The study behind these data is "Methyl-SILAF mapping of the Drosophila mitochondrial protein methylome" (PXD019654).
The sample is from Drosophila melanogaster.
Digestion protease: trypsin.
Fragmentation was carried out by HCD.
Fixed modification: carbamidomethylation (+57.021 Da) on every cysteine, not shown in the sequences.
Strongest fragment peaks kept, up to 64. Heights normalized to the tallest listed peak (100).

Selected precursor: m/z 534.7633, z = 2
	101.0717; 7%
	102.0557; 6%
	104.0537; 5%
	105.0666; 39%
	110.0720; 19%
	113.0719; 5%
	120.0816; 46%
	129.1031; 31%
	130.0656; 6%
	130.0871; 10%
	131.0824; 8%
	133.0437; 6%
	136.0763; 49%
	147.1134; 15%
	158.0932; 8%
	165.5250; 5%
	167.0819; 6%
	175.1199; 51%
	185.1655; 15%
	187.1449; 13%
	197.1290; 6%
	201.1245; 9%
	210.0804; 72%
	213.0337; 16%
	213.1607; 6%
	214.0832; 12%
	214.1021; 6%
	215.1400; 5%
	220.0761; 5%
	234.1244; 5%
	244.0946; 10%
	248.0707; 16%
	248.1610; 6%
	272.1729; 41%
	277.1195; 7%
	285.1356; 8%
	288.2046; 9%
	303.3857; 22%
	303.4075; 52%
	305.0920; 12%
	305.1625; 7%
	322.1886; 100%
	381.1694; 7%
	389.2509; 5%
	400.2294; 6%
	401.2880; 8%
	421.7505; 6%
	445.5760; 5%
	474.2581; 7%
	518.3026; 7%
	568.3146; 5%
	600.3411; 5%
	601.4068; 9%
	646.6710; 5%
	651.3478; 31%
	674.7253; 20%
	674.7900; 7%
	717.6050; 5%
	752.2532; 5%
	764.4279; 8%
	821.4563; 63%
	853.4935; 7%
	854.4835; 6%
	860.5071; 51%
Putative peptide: SCGIDFTIR 0.99
Mods: only the fixed ones
Elemental formula: C45H73N13O15S
Error: +4.7 ppm
Matched intensity: 25%
Backbone bonds with an ion: 6 of 8
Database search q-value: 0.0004
Protein match: Insulin-degrading enzyme (Ide, P22817)
Measured neutral mass: 1067.512 Da
Ions assigned: y1 at 175.1199 | y2 at 288.2046 | y3 at 389.2509 | y5 at 651.3478 | y6 at 764.4279 | y7 at 821.4563 | b2 at 248.0707 | b3 at 305.0920 | y1-NH3 at 158.0932 | y4-H2O at 518.3026 | a2 at 220.0761 | imm. F at 120.0816 | imm. C(cam) at 133.0437